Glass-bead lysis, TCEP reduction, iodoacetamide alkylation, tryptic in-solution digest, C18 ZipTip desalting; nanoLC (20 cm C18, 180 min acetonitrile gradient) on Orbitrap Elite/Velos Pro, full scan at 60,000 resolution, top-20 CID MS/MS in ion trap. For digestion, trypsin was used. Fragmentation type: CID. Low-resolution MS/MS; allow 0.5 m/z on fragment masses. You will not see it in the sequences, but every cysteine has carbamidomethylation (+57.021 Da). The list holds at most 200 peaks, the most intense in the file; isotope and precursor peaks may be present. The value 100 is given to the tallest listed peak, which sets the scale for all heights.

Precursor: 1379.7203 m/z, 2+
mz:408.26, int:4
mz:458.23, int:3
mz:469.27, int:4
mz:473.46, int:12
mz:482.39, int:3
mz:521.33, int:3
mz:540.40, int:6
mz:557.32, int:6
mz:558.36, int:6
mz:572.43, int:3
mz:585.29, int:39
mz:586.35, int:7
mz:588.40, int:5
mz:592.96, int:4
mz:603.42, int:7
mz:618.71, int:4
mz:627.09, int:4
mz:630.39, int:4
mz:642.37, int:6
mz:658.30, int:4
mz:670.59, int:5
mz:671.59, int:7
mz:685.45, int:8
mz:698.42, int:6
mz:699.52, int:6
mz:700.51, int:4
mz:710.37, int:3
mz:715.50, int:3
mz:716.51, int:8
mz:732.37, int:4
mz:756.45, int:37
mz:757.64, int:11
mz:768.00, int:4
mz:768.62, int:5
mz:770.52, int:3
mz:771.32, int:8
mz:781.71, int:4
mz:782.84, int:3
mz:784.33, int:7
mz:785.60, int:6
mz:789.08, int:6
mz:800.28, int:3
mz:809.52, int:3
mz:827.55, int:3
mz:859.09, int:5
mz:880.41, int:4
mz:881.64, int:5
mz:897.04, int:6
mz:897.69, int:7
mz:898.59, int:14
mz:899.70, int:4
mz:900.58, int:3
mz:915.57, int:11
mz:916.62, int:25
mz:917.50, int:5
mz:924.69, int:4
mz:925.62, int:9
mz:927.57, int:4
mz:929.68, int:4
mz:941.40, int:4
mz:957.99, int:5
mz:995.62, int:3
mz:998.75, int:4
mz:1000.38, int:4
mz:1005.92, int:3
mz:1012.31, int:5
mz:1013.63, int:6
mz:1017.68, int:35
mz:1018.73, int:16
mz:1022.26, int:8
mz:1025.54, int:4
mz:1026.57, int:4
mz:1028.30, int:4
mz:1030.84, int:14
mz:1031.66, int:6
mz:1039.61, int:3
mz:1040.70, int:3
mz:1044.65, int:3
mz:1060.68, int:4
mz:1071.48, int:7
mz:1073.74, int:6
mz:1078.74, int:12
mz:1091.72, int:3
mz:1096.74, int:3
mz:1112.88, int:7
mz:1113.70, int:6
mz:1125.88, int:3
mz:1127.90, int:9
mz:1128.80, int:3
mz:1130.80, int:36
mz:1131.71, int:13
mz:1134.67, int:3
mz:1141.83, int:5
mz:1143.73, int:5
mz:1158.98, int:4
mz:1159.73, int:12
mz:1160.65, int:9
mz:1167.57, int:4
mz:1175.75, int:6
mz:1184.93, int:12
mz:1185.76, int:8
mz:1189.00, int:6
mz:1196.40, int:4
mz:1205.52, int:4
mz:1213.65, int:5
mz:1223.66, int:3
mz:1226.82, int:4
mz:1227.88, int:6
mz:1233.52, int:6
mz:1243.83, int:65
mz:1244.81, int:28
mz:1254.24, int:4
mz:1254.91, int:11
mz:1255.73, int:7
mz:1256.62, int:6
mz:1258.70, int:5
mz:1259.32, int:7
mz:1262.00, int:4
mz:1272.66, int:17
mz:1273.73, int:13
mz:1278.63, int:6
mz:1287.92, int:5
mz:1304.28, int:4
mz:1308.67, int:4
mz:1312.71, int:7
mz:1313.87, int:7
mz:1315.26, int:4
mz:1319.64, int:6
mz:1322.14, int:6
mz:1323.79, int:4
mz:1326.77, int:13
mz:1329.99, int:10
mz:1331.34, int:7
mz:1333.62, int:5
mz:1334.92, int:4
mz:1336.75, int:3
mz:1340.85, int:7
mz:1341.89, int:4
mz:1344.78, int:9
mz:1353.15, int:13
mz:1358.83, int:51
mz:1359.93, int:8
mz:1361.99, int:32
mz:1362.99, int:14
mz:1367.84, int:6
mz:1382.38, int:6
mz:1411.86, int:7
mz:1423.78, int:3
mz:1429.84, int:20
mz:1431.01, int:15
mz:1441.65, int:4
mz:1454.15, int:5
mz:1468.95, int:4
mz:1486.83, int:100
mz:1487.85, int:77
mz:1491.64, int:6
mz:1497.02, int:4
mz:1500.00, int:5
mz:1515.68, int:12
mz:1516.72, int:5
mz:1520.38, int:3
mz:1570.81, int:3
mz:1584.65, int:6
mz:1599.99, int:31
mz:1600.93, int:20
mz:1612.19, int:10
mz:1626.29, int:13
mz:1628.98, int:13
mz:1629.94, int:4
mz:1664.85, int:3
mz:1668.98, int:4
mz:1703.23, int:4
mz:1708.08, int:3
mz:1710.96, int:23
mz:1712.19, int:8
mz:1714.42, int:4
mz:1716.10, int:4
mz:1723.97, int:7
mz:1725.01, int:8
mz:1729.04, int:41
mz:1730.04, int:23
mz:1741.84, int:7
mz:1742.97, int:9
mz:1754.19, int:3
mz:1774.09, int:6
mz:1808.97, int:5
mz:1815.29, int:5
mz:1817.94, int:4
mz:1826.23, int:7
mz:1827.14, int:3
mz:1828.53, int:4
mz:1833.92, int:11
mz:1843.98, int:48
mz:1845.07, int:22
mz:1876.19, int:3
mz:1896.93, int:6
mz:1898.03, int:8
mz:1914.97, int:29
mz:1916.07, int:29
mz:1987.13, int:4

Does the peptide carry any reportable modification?
Nope.

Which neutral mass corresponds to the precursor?
2757.426 Da [(m/z − 1.00728) × 2].

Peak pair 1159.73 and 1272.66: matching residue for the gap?
A difference of 112.93 is observed; it matches leucine or isoleucine (L/I), residue mass 113.08.

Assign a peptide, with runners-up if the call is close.
ELFNVIQADEIGADIITCPADVVKK
Estimated confidence: almost certain
Competing matches: none

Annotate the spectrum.
y14 at 1486.83 | y14 iso1 at 1487.85 | y11 at 1243.83 | y12 at 1358.83 | y17 at 1843.98 | y16 at 1729.04 | b5-H2O at 585.29 | y7 at 756.45 | y10 at 1130.80 | y9 at 1017.68 | y15 at 1599.99 | y18 iso1 at 1916.07 | y18 at 1914.97 | y11 iso1 at 1244.81 | y8 at 916.62 | y16 iso1 at 1730.04 | y16-H2O at 1710.96 | y17 iso1 at 1845.07 | y15 iso1 at 1600.93 | y13 at 1429.84 | b11 at 1272.66 | y9 iso1 at 1018.73 | y13 iso1 at 1431.01 | b8-NH3 or y8-H2O at 898.59 | b11 iso1 at 1273.73 | b15 at 1628.98 | b14 at 1515.68 | b10 at 1159.73 | y4 at 473.46 | y20++ at 1078.74 | b8 at 915.57 | y7 iso1 at 757.64 | b10 iso1 at 1160.65 | b16-NH3 at 1725.01 | b6 at 716.51 | y18-NH3 at 1898.03 | y12 iso1 at 1359.93 | b5 at 603.42 | b12-NH3 at 1312.71 | y12-H2O at 1340.85 | y13-H2O at 1411.86 | b16-H2O at 1723.97 | b12-NH3 iso1 at 1313.87 | b9-NH3 at 1013.63 | b6-H2O at 698.42 | b14 iso1 at 1516.72 | y5 at 588.40 | y8 iso1 at 917.50 | y11-NH3 at 1226.82 | b15 iso1 at 1629.94 | b7-NH3 at 827.55

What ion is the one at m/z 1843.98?
Peak m/z 1843.98 -> y17: the last 17 residues (DEIGADIITCPADVVKK), charge 1+.

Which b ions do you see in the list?
b5, b6, b8, b10, b11, b14 and b15.

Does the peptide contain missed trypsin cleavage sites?
1 altogether: after K24.

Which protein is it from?
Transaldolase (NWMN_1672, A0A0H3K955), residues 181 to 205.